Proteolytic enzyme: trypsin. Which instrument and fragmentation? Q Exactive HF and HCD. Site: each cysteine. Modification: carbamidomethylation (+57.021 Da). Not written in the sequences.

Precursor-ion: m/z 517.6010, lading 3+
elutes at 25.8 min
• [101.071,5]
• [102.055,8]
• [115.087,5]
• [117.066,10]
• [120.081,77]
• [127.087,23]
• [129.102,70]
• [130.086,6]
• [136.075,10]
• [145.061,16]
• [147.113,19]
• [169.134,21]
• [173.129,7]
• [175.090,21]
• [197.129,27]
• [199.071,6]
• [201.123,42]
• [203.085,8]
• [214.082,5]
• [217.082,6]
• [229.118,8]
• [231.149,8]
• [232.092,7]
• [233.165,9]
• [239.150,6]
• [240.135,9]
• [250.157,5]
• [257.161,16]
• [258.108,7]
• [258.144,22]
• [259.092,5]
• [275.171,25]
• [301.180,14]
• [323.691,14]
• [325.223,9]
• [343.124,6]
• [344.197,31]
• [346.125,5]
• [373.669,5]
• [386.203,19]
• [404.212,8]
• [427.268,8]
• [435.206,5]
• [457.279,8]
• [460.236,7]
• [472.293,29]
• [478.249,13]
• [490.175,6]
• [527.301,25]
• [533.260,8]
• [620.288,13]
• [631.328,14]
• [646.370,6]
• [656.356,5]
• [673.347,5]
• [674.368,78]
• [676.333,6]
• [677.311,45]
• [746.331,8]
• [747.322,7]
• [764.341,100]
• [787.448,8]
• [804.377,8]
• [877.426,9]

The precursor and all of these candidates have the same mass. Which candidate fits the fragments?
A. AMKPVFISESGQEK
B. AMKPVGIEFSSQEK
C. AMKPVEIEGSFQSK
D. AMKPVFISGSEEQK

Best fit: D
Matching b and y ions: 9 for A, 4 for B, 5 for C and 12 for D.

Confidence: 99%
Annotated peaks: imm(Q) at 101.071, imm(E) at 102.055, int SG-CO at 117.066, imm(F) at 120.081, y1-H2O at 129.102, y1-NH3 at 130.086, int SG at 145.061, y1 at 147.113, int PV-CO at 169.134, int IS-CO at 173.129, a2 at 175.090, int PV at 197.129, int SE-H2O at 199.071, int IS at 201.123, b2 at 203.085, int SGS-H2O at 214.082, int SE at 217.082, int SGS at 232.092, y2-H2O at 257.161, int EQ at 258.108, y2-NH3 at 258.144, int EE at 259.092, y2 at 275.171, int KPV at 325.223, int PVF at 344.197, int SEE at 346.125, y7-H2O^2 at 373.669, y3-H2O at 386.203, y3 at 404.212, int PVFI at 457.279, int KPVF at 472.293, b5 at 527.301, y4 at 533.260, y5 at 620.288, a6 at 646.370, b6-H2O at 656.356, b6 at 674.368, y6 at 677.311, y7-H2O at 746.331, y7-NH3 at 747.322, y7 at 764.341, b7 at 787.448, y8 at 877.426